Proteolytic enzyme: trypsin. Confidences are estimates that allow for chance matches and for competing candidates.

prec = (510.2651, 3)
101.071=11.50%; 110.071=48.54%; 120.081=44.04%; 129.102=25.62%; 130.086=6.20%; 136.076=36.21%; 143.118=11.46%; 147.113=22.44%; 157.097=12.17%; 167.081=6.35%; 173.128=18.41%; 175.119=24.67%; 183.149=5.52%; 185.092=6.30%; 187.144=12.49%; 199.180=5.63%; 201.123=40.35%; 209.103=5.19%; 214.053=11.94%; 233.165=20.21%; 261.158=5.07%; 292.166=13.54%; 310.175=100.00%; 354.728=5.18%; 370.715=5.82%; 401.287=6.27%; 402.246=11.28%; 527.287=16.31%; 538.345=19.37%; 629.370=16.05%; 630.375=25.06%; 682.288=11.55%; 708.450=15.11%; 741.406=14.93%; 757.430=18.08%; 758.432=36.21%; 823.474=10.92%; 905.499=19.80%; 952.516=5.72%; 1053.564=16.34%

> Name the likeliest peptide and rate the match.
TM(+15.99)GAVTEDGLHLIR (firm, 99%)

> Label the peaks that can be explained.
[(110.071, "immonium H"), (175.119, "y1"), (185.092, "b2-CH4SO"), (354.728, "y6 2+"), (401.287, "y3"), (527.287, "y9 2+"), (538.345, "y4"), (708.450, "y6"), (823.474, "y7"), (952.516, "y8"), (1053.564, "y9")]

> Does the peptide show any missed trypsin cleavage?
Zero.

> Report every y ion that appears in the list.
y1, y3, y4, y6, y7, y8 and y9.

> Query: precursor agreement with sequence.
The calculated m/z is 510.2645, so the error is +1.3 ppm.